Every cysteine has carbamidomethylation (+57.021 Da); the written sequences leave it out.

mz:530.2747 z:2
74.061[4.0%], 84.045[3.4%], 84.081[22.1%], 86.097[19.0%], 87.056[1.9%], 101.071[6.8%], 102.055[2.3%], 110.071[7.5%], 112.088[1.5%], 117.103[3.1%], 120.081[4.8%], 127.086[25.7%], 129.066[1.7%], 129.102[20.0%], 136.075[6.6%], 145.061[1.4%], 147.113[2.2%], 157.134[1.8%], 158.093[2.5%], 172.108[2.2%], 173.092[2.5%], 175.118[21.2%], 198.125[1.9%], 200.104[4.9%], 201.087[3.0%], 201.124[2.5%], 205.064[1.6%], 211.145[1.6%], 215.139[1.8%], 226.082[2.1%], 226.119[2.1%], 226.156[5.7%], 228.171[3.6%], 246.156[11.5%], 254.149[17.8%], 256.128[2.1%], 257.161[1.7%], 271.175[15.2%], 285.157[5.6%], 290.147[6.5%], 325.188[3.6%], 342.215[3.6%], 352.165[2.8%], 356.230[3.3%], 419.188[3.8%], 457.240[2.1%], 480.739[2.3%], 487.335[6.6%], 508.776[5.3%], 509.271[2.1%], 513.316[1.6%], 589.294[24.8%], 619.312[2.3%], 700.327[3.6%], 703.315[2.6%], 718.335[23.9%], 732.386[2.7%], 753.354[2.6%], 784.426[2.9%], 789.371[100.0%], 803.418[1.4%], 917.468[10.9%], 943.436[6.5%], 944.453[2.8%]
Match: VK(+43.01)AEGLEDR
Chance of being right: 85%
Calculated monoisotopic mass: 1058.5356 Da | Error: -0.7 ppm | Explained intensity: 55% | Cleavages seen: 7 of 8
Fragment assignments: 84.045 immonium E-H2O, 86.097 immonium L/I, 102.055 immonium E, 112.088 immonium R-NH3, 158.093 y1-NH3, 173.092 internal AE-CO, 175.118 y1, 201.087 internal AE, 254.149 b2-NH3, 256.128 b5-NH3(2+), 271.175 b2, 290.147 y2, 325.188 b3-NH3, 342.215 b3, 419.188 y3, 480.739 y8(2+), 589.294 y5, 700.327 y6-H2O, 718.335 y6, 789.371 y7

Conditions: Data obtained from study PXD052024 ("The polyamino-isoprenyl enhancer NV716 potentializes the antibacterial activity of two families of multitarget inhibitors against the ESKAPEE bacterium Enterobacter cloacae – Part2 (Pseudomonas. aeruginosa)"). Sample: Pseudomonas aeruginosa BWHPSA046. Experimental condition: strain: PAO1; material: total cell lysate; extract: streptavidin enrichment of desthiobiotin-clicked proteins. Enzymatic digestion was performed using trypsin. Mass spectrometer used: Q Exactive Plus. Where isotope peaks gave a fragment's charge, it was converted to its singly charged m/z.